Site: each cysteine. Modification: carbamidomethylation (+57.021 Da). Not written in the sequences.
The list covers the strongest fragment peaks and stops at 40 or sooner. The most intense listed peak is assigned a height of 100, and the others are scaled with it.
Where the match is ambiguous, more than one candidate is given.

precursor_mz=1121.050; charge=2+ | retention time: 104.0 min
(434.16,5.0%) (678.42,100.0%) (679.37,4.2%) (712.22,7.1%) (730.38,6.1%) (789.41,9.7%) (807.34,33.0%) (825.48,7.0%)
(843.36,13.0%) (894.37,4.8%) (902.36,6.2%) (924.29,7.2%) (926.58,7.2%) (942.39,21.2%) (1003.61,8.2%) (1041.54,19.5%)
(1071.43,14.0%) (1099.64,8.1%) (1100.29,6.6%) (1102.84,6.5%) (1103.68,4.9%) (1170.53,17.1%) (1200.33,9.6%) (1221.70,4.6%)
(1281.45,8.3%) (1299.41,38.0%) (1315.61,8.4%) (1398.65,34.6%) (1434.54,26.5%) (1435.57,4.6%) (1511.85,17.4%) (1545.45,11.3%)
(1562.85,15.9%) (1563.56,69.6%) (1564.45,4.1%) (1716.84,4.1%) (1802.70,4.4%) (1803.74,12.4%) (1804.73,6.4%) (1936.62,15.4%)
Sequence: EMIQEVIVEEDLEPFEASK[Label:13C(6)] [90%]
Molecular formula: C92[13C]6H155N21O36S
Monoisotopic mass: 2240.0866 Da
Cleavages seen: 6 of 18
Neutral mass: 2240.085 Da
Residues whose order the peaks leave open: E1-V6, L12-K19
Annotation:
- 712.22: b6-H2O
- 730.38: b6
- 825.48: b7-H2O
- 843.36: b7
- 924.29: b8-H2O
- 926.58: y8
- 942.39: b8
- 1041.54: y9
- 1071.43: b9
- 1170.53: y10
- 1200.33: b10
- 1281.45: y11-H2O
- 1299.41: y11
- 1315.61: b11
- 1398.65: y12
- 1511.85: y13

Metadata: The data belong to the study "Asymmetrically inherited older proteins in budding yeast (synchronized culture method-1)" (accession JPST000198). The sample originates from Saccharomyces cerevisiae. The proteins had been digested by trypsin. Instrument: LTQ Orbitrap. Fragment tolerance: 0.5 m/z.